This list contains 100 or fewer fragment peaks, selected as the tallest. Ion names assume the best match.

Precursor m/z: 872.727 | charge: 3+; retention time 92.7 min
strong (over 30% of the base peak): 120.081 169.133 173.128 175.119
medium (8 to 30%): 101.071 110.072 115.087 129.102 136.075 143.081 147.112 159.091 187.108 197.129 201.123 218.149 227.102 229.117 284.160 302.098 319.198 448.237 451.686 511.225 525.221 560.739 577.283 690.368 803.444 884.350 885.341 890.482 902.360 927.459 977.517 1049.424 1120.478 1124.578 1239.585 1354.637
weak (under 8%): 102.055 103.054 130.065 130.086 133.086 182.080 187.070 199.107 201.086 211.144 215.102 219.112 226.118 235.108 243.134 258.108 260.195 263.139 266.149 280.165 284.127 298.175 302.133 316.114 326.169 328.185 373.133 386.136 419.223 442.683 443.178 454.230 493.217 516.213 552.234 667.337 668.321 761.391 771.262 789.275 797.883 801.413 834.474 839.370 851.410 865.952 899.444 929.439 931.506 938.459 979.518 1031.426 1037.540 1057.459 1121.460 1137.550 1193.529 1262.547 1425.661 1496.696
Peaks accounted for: 101.071 is a1, 102.055 is E immonium, 110.072 is H immonium, 115.087 is internal AA-CO, 120.081 is F immonium, 129.102 is y1-H2O, 130.086 is y1-NH3, 143.081 is internal AA, 147.112 is y1, 187.070 is internal AD, 201.123 is y2-NH3, 218.149 is y2, 219.112 is internal FA, 235.108 is internal FS, 243.134 is internal LE, 258.108 is internal AAD, 302.098 is internal ADD, 302.133 is internal ETA, 319.198 is y3, 373.133 is internal AADD, 386.136 is b7-H2O++, 442.683 is b8-H2O++, 443.178 is b8-NH3++, 448.237 is y4, 451.686 is b8++, 516.213 is b9-H2O++, 525.221 is b9++, 552.234 is b10-NH3++, 560.739 is b10++, 577.283 is y5, 690.368 is y6, 771.262 is b7-H2O, 789.275 is b7, 803.444 is y7, 884.350 is b8-H2O, 885.341 is b8-NH3, 890.482 is y8, 902.360 is b8, 977.517 is y9, 1031.426 is b9-H2O, 1049.424 is b9, 1120.478 is b10, 1124.578 is y10, 1262.547 is b12, 1354.637 is y12, 1425.661 is y13, 1496.696 is y14
Peptide candidates:
#1 QSHDM[Oxidation]SSLFAAADDFSSLLEETAK [99%]
Mods: oxidation on M5 | Calculated mass: 2615.1697 Da | Backbone bonds with an ion: 16 of 23 | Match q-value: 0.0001 | Organism: Drosophila melanogaster | Measured neutral mass: 2615.159 Da | Residues the ladder does not order: Q1-S7

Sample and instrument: The sample is from Drosophila melanogaster. Proteins were proteolysed with trypsin. The instrument was Q Exactive, and the fragmentation method was HCD.